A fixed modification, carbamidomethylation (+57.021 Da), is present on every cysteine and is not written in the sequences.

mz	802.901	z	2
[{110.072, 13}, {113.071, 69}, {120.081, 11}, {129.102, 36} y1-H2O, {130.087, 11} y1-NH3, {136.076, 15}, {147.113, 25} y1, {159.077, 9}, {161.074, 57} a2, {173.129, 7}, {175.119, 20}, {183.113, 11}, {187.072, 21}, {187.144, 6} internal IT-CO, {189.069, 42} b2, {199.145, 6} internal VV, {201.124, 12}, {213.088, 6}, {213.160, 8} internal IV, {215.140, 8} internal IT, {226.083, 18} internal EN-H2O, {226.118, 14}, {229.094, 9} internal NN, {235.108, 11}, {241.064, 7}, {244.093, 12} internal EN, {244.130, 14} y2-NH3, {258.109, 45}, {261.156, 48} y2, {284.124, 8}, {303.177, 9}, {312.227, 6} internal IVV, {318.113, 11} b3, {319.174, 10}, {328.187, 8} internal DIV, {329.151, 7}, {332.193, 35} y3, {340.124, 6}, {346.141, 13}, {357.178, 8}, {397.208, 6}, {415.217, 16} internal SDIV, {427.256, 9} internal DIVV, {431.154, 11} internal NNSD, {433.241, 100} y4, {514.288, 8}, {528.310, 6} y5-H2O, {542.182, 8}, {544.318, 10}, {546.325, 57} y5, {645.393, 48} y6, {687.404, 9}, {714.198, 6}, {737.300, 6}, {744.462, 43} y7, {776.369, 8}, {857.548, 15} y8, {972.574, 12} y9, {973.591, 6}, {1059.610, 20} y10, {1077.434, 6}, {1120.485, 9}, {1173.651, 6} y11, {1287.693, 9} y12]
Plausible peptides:
  GMENNSDIVVITANK (prob. 99%)
Chemical formula: C66H113N19O25S | Backbone bonds with an ion: 13 of 14 | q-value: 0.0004 | Measured neutral mass: 1603.787 Da | Order taken from the database: G1-M2

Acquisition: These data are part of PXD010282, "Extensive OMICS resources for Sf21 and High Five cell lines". Species in the dataset: Spodoptera frugiperda and Trichoplusia ni. Sample details: strain: Sf21; material: cells; extract: tryptic peptides, high pH reversed-phase prefractionated; method: MaxQuant Andromeda peak list, HCD FTMS. Protein cleavage by trypsin. The software merged each recognised isotope cluster into one peak at charge 1.